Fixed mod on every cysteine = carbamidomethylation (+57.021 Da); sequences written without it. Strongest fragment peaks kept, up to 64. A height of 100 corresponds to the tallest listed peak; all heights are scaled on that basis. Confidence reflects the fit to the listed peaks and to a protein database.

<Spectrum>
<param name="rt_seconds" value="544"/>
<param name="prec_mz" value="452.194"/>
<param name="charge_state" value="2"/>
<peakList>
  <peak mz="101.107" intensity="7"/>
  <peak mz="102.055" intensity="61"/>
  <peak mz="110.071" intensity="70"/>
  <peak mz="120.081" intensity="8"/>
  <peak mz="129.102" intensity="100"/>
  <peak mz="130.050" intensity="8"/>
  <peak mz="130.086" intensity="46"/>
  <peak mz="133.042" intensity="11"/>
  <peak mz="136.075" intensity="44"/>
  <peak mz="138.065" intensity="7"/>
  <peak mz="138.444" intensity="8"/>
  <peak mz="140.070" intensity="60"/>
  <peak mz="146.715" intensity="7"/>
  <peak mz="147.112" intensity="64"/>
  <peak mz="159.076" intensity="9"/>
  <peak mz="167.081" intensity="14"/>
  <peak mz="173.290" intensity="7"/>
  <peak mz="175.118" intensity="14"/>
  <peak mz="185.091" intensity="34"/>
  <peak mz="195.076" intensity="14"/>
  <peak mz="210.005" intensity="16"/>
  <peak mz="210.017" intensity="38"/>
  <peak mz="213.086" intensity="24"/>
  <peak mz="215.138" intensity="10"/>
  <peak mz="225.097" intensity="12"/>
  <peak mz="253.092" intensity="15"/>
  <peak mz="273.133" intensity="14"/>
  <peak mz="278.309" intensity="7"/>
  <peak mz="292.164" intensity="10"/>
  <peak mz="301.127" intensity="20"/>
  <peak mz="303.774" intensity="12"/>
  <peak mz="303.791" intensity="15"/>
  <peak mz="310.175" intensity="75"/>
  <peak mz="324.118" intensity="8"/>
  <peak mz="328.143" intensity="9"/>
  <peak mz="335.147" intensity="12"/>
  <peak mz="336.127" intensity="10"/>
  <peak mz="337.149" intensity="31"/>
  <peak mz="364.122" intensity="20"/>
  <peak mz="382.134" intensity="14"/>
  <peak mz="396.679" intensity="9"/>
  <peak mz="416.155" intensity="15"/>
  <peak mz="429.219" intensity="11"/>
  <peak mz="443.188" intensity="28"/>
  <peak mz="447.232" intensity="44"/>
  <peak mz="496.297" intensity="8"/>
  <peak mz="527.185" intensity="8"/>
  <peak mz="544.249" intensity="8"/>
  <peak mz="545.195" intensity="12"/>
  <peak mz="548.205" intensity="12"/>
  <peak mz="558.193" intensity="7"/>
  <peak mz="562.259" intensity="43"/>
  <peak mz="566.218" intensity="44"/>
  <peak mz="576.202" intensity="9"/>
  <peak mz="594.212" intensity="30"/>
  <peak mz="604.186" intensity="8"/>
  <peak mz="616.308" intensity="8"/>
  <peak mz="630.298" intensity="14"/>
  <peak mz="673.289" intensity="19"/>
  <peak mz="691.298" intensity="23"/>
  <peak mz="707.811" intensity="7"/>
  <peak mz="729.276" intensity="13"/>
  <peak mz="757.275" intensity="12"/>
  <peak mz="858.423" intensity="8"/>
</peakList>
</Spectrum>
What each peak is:
* 101.11 = imm K
* 102.06 = imm E
* 110.07 = imm H
* 129.10 = y1-H2O
* 130.09 = y1-NH3
* 136.08 = imm Y
* 147.11 = y1
* 185.09 = a2
* 195.08 = b2-H2O
* 213.09 = b2
* 225.10 = int DH-CO
* 253.09 = int DH
* 273.13 = int HY-CO
* 292.16 = y2-H2O
* 301.13 = int HY
* 310.18 = y2
* 324.12 = b3-H2O
* 337.15 = y5-H2O²⁺
* 364.12 = int EDH-H2O
* 382.13 = int EDH
* 396.68 = y6²⁺
* 416.16 = int DHY
* 429.22 = y3-H2O
* 443.19 = precursor-H2O²⁺
* 447.23 = y3
* 544.25 = y4-H2O
* 545.20 = int EDHY
* 562.26 = y4
* 566.22 = a5
* 576.20 = b5-H2O
* 594.21 = b5
* 673.29 = y5-H2O
* 691.30 = y5
* 729.28 = a6
* 757.28 = b6
Best hit: [Gln->pyro-Glu]-QTEDHYK, 99%
Elemental formula: C39H54N10O15; Intensity explained: 73%; Cleavages seen: 6 of 6; Protein match: Nucleoside diphosphate kinase (LOC116296968, A0A6P8I8H1); Neutral mass: 902.373 Da

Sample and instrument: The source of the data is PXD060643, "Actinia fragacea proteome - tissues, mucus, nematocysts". Sample origin: Actinia fragacea. Digestion of the proteins employed trypsin. For these measurements the instrument was Q Exactive HF and fragmentation was done by HCD.